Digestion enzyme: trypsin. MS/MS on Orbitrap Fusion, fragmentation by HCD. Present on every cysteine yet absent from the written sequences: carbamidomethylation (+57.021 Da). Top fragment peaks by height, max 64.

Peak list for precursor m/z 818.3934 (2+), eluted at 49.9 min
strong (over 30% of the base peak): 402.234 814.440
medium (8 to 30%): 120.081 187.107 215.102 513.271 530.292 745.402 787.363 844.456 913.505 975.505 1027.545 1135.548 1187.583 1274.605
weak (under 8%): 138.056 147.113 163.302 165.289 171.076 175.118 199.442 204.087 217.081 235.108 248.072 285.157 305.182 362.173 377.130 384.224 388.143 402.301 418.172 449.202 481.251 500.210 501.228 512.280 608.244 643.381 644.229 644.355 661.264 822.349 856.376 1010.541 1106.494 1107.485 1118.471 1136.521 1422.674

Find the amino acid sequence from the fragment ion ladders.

For the precursor at m/z 818.3934 in charge state 2+, the neutral mass is 1634.772 Da.

We read the y series from the C-terminus, starting from water plus a proton (19.018):
y1 147.113: +128.095 = K
y3 305.182: +158.069 = a gap that fits A + S, or G + T (order open)
y4 402.234: +97.052 = P
y5 530.292: +128.058 = Q
y6 643.381: +113.089 = L/I
y8 814.440: +171.059 = a gap that fits G + N (order open)
y9 913.505: +99.065 = V
y10 1027.545: +114.040 = N
y11 1187.583: +160.038 = C(+57.02)
y12 1274.605: +87.022 = S
Interval from the last y ion to the full peptide (MH+): 361.17 = a stretch of undetermined residues

b ions: N-terminus first, starting mass one proton (1.007):
b2 215.102: +214.095 = a gap that fits D + V (order open)
b3 362.173: +147.071 = F
b4 449.202: +87.029 = S
b? 822.349: +373.147 = a stretch of undetermined residues
b? 1106.494: +284.145 = a gap that fits F + H, or Q + R (order open)

Putting the steps together: [214.095]FSCNV[171.059]LQP[158.069]K. This is not a full sequence. Mass does not tell L from I, so L stands for either.

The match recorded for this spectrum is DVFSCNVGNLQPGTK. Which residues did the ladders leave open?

214.095 Da is DV, whose residues add up to 214.095.
171.059 Da is GN, whose residues add up to 171.064.
158.069 Da is GT, whose residues add up to 158.069.
Its calculated mass is 1634.772 Da, and the precursor gives 1634.772.

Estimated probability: 99%
Interpreted peaks:
147.113 y1
305.182 y3
402.234 y4
530.292 y5
643.381 y6
814.440 y8
913.505 y9
1027.545 y10
1187.583 y11
1274.605 y12
215.102 b2
362.173 b3
449.202 b4
822.349 b7
1106.494 b10
384.224 y4-H2O
512.280 y5-H2O
513.271 y5-NH3
1010.541 y10-NH3
187.107 a2
235.108 internal FS
248.072 internal SC
285.157 internal GNL
120.081 imm F